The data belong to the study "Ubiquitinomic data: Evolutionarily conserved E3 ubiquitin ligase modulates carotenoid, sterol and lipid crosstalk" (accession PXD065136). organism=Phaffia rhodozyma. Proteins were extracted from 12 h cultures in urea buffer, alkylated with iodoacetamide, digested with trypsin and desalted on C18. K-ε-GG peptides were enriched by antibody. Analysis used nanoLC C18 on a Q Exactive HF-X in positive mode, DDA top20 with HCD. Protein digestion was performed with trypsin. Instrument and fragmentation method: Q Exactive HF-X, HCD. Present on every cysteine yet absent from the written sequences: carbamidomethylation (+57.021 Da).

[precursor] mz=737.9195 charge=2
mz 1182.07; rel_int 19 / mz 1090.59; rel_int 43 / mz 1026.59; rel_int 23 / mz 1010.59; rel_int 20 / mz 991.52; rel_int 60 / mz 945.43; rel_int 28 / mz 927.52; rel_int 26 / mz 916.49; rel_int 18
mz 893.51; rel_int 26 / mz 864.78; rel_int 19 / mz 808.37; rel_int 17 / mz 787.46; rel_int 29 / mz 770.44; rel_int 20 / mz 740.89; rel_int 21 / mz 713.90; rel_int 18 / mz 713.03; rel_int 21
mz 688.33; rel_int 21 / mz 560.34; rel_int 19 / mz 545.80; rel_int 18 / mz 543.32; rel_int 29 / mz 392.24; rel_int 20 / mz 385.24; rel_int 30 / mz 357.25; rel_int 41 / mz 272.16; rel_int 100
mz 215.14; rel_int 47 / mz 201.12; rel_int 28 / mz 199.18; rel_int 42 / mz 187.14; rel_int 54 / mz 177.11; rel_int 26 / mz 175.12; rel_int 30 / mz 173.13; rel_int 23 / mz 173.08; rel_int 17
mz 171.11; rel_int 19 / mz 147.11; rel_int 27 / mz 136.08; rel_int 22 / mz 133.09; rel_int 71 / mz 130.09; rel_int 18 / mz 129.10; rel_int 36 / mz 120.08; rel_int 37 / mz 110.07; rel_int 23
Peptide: TLGIVGM(+15.99)GGIGSVVAK, strong, 90%
Backbone bonds with an ion: 7 of 15 | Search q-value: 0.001 | Source protein: 2-hydroxyacid dehydrogenase (A0A0F7SIV3) | Protein positions: 157-172 | Species: Phaffia rhodozyma | Neutral mass: 1473.824 Da | Residues the ladder does not order: T1-L2, G6-M7, G8-I10, G11-A15
Peak annotations: b3 = 272.16; y11 = 991.52; a2 = 187.14; b2 = 215.14; y12 = 1090.59; a4 = 357.25; y1-H2O = 129.10; b4 = 385.24; y9 = 787.46; y2-NH3 = 201.12; y1 = 147.11; y11-CH4SO = 927.52; y12-CH4SO = 1026.59; y9-NH3 = 770.44; y6 = 560.34; int LG = 171.11; y10-H2O = 916.49; y1-NH3 = 130.09; y12++ = 545.80